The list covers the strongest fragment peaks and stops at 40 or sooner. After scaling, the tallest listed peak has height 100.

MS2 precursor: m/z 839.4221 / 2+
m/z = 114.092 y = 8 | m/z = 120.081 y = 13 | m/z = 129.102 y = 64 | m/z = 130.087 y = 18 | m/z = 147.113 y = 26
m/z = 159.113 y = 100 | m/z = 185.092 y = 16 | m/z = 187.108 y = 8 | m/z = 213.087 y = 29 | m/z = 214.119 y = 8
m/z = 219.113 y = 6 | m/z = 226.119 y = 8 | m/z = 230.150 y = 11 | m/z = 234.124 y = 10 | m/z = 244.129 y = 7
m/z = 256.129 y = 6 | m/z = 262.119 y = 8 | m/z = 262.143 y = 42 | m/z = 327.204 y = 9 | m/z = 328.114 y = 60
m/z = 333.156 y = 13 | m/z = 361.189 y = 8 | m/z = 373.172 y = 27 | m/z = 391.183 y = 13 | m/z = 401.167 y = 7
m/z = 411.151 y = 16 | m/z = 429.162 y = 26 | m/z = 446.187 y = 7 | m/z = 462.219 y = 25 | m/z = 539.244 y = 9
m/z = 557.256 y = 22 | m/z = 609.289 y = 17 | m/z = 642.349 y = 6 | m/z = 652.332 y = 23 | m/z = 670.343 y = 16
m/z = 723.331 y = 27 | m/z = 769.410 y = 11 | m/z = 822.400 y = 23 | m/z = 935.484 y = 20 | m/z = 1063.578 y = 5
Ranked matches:
1) SVPDDTKLVNFAEDK	secure
Modifications: none; Cleavages seen: 10 of 14; Residues the ladder does not order: S1-V2, P3-T6
Ion assignments: imm. F at 120.081, y1-H2O at 129.102, y1-NH3 at 130.087, y1 at 147.113, a2 at 159.113, int. PD-CO at 185.092, b2 at 187.108, int. PD at 213.087, int. VN at 214.119, int. FA at 219.113, int. TK at 230.150, int. NF-CO at 234.124, y2-H2O at 244.129, int. NF at 262.119, y2 at 262.143, int. LVN at 327.204, int. PDD at 328.114, int. NFA at 333.156, int. VNF at 361.189, y3-H2O at 373.172, y3 at 391.183, int. PDDT at 429.162, y4 at 462.219, int. PDDTK at 557.256, y5 at 609.289, int. PDDTKL at 670.343, y6 at 723.331, y7 at 822.400, y8 at 935.484, y9 at 1063.578

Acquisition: Experimental condition: run type: standard. Ions fragmented via HCD. No biological sample was used; the peptides were synthesised.